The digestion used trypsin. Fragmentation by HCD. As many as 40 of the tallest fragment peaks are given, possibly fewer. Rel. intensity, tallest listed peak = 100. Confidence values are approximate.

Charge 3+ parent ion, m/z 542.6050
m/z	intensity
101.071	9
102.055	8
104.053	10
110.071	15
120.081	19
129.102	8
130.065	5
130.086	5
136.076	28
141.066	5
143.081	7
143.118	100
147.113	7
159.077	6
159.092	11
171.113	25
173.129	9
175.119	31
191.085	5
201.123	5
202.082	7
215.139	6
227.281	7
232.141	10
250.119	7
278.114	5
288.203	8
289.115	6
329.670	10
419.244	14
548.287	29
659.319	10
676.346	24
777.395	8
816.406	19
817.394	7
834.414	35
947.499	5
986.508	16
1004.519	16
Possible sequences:
1. GLSSNYGLGTQEMLR (confidence 99%)
Elemental formula: C68H112N20O24S
Theoretical neutral mass: 1624.7879 Da
Explained intensity: 81%
Bonds covered: 10 of 14
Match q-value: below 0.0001
Observed mass: 1624.793 Da
Peak identities: 101.071 -> immonium Q, 102.055 -> immonium E, 104.053 -> immonium M, 136.076 -> immonium Y, 141.066 -> int GT-H2O, 143.118 -> a2, 159.077 -> int GT, 171.113 -> b2, 173.129 -> int LS-CO, 175.119 -> y1, 201.123 -> int LS, 202.082 -> int SN, 250.119 -> int NY-CO, 278.114 -> int NY, 288.203 -> y2, 289.115 -> int SSN, 329.670 -> y5-H2O++, 419.244 -> y3, 548.287 -> y4, 659.319 -> y5-NH3, 676.346 -> y5, 777.395 -> y6, 816.406 -> y7-H2O, 817.394 -> y7-NH3, 834.414 -> y7, 947.499 -> y8, 986.508 -> y9-H2O, 1004.519 -> y9